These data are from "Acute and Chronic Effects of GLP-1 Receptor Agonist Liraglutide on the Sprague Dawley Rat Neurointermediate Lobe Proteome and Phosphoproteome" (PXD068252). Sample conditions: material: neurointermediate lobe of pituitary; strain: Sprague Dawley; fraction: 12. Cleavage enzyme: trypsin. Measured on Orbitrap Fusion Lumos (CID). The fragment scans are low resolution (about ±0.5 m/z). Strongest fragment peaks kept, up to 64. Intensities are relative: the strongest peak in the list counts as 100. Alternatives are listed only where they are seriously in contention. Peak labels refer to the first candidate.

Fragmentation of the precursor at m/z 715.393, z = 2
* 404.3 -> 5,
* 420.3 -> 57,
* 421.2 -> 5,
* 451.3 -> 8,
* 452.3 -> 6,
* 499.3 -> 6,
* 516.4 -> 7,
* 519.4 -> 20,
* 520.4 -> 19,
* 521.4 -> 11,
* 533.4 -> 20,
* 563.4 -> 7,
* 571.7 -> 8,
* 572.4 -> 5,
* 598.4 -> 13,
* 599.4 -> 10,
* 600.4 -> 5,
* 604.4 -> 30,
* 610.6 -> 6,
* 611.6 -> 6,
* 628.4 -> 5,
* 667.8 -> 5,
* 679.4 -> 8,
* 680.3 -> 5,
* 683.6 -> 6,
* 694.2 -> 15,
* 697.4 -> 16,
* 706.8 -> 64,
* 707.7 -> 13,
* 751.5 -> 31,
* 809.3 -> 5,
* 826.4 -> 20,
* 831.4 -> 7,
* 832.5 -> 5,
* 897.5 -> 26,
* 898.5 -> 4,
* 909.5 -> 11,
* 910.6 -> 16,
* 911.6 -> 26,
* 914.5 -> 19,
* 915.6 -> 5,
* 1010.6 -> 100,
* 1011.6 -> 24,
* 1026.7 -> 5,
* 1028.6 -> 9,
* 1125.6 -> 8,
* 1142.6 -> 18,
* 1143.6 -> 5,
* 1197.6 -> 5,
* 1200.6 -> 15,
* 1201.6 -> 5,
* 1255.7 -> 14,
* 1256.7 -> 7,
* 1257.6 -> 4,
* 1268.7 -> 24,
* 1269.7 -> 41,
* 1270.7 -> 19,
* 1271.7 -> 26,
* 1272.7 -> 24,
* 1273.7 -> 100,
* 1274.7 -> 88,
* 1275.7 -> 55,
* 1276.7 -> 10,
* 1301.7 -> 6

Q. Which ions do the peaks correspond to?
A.
516.4	y4
679.4	y5 +Y
826.4	y6 +F
897.5	y7 +A
1010.6	y8 +L
420.3	b1 +(+304.21)-D
533.4	b2 +L
604.4	b3 +A
751.5	b4 +F
914.5	b5 +Y
1028.6	b6 +N
1142.6	b7 +N
1255.7	b8 +I
499.3	y4-NH3
1125.6	b7-NH3
706.8	parent-H2O 2+
421.2	b1 isotope
898.5	y7 isotope
915.6	b5 isotope
1143.6	b7 isotope
1256.7	b8 isotope

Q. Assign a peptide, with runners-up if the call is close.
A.
  (+304.21)-DLAFYNNIR, 99%

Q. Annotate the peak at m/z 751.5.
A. Ion: b4. m/z: 751.5. Corresponds to the first 4 residues (DLAF), charge 1+.

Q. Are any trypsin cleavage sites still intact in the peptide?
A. None present.